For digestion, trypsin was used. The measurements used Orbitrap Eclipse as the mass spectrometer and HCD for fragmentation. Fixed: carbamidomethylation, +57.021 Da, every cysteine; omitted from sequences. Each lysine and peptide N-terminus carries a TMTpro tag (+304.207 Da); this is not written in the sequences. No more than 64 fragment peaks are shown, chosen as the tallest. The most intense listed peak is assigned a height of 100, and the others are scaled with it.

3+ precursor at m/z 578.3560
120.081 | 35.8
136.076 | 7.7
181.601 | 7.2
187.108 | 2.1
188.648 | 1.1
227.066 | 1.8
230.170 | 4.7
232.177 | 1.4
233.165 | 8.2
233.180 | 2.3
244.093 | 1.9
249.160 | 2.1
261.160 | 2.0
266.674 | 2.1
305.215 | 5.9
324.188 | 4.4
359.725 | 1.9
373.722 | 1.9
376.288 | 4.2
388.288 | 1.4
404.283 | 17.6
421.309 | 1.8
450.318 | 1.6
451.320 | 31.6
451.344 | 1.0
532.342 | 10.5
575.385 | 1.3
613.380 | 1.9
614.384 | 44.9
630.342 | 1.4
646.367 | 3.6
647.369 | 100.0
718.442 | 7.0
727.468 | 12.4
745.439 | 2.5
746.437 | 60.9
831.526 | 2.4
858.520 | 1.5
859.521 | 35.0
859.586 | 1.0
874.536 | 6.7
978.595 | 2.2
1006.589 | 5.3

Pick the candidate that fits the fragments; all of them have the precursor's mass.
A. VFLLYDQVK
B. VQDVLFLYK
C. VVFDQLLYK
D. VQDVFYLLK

Answer: B

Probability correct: 99%
Peak labels: {"647.369": "b3", "746.437": "b4", "614.384": "y2", "120.081": "imm. F", "859.521": "b5", "451.320": "y1", "404.283": "b1", "727.468": "y3", "532.342": "b2", "233.165": "LF-CO internal", "136.076": "imm. Y", "718.442": "a4", "874.536": "y4", "305.215": "intact tag", "1006.589": "b6", "376.288": "a1", "831.526": "a5", "978.595": "a6", "261.160": "LF internal", "244.093": "QD internal", "630.342": "b3-NH3"}